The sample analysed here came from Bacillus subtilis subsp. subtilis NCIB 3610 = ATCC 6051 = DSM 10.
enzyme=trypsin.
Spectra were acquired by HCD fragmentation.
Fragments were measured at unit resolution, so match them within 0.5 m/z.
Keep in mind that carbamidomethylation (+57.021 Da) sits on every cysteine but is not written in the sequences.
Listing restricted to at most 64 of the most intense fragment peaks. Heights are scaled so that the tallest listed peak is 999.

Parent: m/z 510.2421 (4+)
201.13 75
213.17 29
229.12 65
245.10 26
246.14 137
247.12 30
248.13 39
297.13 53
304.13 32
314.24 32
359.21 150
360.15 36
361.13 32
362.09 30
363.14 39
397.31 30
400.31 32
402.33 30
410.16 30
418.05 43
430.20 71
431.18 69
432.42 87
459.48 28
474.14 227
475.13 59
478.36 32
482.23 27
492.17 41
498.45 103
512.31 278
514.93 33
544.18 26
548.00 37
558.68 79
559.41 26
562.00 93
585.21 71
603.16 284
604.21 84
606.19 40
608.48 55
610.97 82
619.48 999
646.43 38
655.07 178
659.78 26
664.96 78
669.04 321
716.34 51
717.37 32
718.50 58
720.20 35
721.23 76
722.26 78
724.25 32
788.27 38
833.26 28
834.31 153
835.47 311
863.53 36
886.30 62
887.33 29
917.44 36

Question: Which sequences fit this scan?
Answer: RYYGGCEHVDVVEDIAR (confidence 99%)

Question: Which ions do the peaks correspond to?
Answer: y2 246.14, y3 359.21, y3 iso1 360.15, y4 474.14, y4 iso1 475.13, b8(2+) 512.31, b9(2+) 562.00, y5-18 585.21, y5 603.16, y5 iso1 604.21, b10(2+) 619.48, b11(2+) 669.04, b7 886.30, b7 iso1 887.33

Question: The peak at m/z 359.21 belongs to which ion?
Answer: The ion at m/z 359.21 is y3, corresponding to the last 3 residues (IAR), charge 1+.